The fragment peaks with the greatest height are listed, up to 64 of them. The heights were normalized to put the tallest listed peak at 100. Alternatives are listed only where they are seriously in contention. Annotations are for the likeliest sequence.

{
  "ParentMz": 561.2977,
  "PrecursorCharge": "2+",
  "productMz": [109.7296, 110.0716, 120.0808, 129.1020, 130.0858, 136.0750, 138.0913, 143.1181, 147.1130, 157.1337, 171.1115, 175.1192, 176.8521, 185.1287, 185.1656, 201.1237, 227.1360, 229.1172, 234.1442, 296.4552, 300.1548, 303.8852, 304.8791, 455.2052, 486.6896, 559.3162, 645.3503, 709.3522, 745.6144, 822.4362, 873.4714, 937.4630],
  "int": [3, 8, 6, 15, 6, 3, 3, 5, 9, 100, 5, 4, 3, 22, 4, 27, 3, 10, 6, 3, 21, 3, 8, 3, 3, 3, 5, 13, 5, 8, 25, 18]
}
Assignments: 129.1020 -> y1-H2O, 130.0858 -> y1-NH3, 147.1130 -> y1, 157.1337 -> a2, 185.1287 -> b2, 201.1237 -> internal IS, 229.1172 -> internal ID, 234.1442 -> y2, 300.1548 -> b3, 645.3503 -> y6-CH4SO, 709.3522 -> y6, 822.4362 -> y7, 873.4714 -> y8-CH4SO, 937.4630 -> y8
Peptide call: AIDISM(+15.99)QLSK [almost certain]
Monoisotopic mass: 1120.5798 Da
Error: +0.9 ppm
Matched intensity: 79%
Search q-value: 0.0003
Order not fixed by the main ion series: A1-I2, S5-L8

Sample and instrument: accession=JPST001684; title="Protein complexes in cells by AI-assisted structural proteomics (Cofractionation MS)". organism=Bacillus subtilis subsp. subtilis str. 168. Sample conditions: strain: 168. Enzyme: trypsin. The data come from Q Exactive.